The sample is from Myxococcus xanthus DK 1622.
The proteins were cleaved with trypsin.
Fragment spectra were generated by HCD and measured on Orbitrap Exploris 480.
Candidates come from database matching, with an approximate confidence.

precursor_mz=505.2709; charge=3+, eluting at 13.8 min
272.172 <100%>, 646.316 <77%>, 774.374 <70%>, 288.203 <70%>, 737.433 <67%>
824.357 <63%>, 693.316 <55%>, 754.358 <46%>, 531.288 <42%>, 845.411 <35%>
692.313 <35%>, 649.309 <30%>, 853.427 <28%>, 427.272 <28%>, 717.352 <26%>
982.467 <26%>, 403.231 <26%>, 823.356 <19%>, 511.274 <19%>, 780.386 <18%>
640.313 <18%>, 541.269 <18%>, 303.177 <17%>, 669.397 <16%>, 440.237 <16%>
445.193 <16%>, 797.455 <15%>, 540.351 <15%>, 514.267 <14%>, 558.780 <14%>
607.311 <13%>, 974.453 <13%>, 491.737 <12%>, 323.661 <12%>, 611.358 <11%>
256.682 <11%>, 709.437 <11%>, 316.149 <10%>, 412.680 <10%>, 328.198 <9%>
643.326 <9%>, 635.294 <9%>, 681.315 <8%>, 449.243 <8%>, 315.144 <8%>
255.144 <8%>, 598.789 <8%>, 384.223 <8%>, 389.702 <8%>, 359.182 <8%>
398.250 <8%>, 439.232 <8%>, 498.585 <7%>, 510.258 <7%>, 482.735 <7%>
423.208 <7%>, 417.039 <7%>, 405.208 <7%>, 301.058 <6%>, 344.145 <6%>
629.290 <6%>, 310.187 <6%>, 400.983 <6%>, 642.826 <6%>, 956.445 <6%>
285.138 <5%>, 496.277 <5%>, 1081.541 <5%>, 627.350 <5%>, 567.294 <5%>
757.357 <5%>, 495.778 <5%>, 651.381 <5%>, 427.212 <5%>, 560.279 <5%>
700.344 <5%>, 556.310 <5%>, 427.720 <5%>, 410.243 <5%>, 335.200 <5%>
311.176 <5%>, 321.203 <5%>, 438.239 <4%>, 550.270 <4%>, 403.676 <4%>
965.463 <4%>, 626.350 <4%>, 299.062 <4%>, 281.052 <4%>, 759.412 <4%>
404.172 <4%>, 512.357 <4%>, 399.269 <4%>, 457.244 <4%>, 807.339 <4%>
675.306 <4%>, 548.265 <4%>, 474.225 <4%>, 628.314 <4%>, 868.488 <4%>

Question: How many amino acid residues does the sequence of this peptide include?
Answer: Residue count: 14.

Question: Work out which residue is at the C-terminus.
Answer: R = arginine.

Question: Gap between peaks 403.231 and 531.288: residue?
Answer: Gap 128.057: glutamine (Q), residue mass 128.059.

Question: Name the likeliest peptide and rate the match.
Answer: AKQVIEAGADQDLR
How sure: 0.99

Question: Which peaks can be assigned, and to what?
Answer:
y2	288.203
b3-18	310.187
y5^2	323.661
b3	328.198
b6^2	335.200
y6^2	359.182
y3	403.231
b4-17	410.243
y8^2	423.208
a5	512.357
y4-17	514.267
y4	531.288
b5	540.351
y5-17	629.290
y5	646.316
b6-18	651.381
b6	669.397
y6	717.352
y7	774.374
b8	797.455
y8	845.411
b9	868.488
y9-18	956.445
y9	974.453
Looks chimeric with: TLTDVEVNEAHQR, 3+, precursor 504.59. Ions: y2 303.177, y3 440.237, y4 511.274, y5 640.313, y6 754.358, y7 853.427, y8 982.467, y9 1081.541